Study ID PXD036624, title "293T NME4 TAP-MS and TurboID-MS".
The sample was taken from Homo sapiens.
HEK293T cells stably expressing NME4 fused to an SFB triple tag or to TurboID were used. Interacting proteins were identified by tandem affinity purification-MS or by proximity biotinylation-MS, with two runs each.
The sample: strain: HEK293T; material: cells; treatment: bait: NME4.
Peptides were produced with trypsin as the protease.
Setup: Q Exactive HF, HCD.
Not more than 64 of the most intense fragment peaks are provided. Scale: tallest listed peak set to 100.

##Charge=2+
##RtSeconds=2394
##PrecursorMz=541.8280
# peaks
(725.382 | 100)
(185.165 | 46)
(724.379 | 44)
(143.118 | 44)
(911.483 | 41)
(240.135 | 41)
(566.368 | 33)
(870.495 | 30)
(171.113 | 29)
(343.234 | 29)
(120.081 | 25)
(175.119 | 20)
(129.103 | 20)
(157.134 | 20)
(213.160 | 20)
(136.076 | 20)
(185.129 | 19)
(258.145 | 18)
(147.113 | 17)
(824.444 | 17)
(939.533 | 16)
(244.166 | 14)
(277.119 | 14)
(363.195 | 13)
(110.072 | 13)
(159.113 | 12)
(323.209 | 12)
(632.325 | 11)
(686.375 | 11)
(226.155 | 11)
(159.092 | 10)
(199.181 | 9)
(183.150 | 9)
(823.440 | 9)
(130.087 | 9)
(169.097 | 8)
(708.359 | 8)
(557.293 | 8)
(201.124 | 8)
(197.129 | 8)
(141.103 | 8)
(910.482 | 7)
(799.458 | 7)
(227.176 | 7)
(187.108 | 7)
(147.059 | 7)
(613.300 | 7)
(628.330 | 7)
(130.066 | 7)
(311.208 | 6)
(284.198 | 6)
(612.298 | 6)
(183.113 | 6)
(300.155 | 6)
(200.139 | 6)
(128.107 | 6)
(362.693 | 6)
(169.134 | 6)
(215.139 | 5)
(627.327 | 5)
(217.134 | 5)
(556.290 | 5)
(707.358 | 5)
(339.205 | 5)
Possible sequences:
* VIAIDIDPVK - highly likely
Molecular formula: C50H87N11O15 | Calculated mass: 1081.6383 Da | Cleavages seen: 5 of 9 | Precursor neutral mass: 1081.641 Da | Order not fixed by the main ion series: V1-I2, D5-D7, P8-V9
Explained peaks: 147.113: y1, 343.234: y3, 686.375: y6, 799.458: y7, 870.495: y8, 213.160: b2, 284.198: b3, 129.103: y1-H2O, 130.087: y1-NH3, 185.165: a2